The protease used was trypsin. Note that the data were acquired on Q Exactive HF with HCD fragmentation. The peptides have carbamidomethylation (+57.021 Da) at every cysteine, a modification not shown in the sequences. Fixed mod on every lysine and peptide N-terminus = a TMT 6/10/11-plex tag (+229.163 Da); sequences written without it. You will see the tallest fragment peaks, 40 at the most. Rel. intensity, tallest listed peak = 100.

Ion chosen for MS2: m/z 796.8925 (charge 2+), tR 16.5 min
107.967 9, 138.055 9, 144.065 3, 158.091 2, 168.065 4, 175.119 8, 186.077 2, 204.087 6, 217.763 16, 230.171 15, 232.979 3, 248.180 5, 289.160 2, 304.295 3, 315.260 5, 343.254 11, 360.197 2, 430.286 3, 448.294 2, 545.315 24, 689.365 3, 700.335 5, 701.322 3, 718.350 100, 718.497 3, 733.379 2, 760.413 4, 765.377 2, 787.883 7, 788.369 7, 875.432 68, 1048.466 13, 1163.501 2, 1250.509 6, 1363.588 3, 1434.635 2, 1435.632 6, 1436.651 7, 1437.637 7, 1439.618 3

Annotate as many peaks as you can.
{"158.091": "y1-NH3", "175.119": "y1", "230.171": "intact tag", "289.160": "y3", "315.260": "a1", "343.254": "b1", "360.197": "y4", "430.286": "b2", "545.315": "b3", "689.365": "b5", "700.335": "y8-H2O", "701.322": "y8-NH3", "718.350": "y8", "760.413": "b6", "787.883": "precursor-H2O 2+", "788.369": "precursor-NH3 2+", "875.432": "b7", "1048.466": "y12", "1163.501": "y13", "1250.509": "y14"}

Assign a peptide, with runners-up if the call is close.
1) LSDGSADPSSSAGGR (very strong)

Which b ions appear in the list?
b1, b2, b3, b5, b6 and b7.

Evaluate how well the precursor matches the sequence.
With a calculated m/z of 796.8893, the error comes to +4.0 ppm.

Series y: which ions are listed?
y1, y3, y4, y8, y12, y13 and y14.

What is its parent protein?
Integrator complex assembly factor BRAT1 (Brat1, D3ZSM9), residues 400 to 414.